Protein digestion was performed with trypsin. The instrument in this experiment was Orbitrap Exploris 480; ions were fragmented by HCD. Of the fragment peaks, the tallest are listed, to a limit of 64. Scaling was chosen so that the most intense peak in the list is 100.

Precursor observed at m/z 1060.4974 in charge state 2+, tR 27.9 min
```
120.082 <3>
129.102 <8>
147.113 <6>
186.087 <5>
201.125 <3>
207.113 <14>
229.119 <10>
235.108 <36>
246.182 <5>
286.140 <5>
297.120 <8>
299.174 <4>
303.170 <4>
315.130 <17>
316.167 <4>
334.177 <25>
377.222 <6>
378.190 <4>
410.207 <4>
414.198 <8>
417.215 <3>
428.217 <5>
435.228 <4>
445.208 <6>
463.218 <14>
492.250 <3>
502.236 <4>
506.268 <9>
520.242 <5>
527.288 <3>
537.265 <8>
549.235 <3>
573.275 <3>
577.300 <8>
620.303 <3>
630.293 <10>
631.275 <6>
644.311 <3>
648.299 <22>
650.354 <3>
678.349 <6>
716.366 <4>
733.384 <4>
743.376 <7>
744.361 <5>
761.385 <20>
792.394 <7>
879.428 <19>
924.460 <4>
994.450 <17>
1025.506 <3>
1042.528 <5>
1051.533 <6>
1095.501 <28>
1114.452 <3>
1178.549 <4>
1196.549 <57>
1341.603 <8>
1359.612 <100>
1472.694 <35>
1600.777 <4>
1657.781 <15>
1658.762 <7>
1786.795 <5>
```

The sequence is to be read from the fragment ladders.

The neutral mass calculated from the precursor m/z 1060.4974 and charge 2+ is 2118.980 Da.

The y ladder begins at 19.018 (water plus a proton) and is read from the C-terminus:
y1 147.113: +128.095 = K
y2 246.182: +99.069 = V
y3 377.222: +131.040 = M
y4 506.268: +129.046 = E
y5 577.300: +71.032 = A
y6 678.349: +101.049 = T
y7 792.394: +114.045 = N
y8 879.428: +87.034 = S
y9 994.450: +115.022 = D
y10 1095.501: +101.051 = T
y11 1196.549: +101.048 = T
y12 1359.612: +163.063 = Y
y13 1472.694: +113.082 = L/I
y15 1657.781: +185.087 = a mass that would fit A + N, or G + Q
The whole peptide (MH+) lies 462.21 above the last y ion, matching a gap (residues unknown)

Reading the b ions from the N-terminus, with a proton (1.007) as the start:
b2 235.108: +234.101 = a mass that would fit A + Y, or F + S, or H + P
b3 334.177: +99.069 = V
b4 463.218: +129.041 = E
b5 520.242: +57.024 = G
b6 648.299: +128.057 = Q
b7 761.385: +113.086 = L/I
b8 924.460: +163.075 = Y
b9 1025.506: +101.046 = T

Sequence with mass gaps: {234.101}VEGQLYTTDSNTAEMVK. Each L may be isoleucine.

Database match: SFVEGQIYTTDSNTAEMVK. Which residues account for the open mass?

234.101: SF, 234.100 by calculation
The peptide's calculated mass is 2118.978 Da.

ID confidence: high
Peak annotations: 147.113 (y1) | 246.182 (y2) | 377.222 (y3) | 506.268 (y4) | 577.300 (y5) | 678.349 (y6) | 792.394 (y7) | 879.428 (y8) | 994.450 (y9) | 1095.501 (y10) | 1196.549 (y11) | 1359.612 (y12) | 1472.694 (y13) | 1657.781 (y15) | 235.108 (b2) | 334.177 (b3) | 463.218 (b4) | 520.242 (b5) | 648.299 (b6) | 761.385 (b7) | 924.460 (b8) | 1025.506 (b9) | 129.102 (y1-H2O) | 1178.549 (y11-H2O) | 1341.603 (y12-H2O) | 316.167 (b3-H2O) | 445.208 (b4-H2O) | 502.236 (b5-H2O) | 630.293 (b6-H2O) | 631.275 (b6-NH3) | 743.376 (b7-H2O) | 744.361 (b7-NH3) | 207.113 (a2) | 435.228 (a4) | 620.303 (a6) | 733.384 (a7) | 186.087 (internal-GQ) | 201.125 (internal-VE-CO) | 229.119 (internal-VE) | 286.140 (internal-VEG) | 297.120 (internal-EGQ-H2O) | 299.174 (internal-GQI) | 315.130 (internal-EGQ) | 414.198 (internal-VEGQ) | 428.217 (internal-EGQI) | 120.082 (immonium F)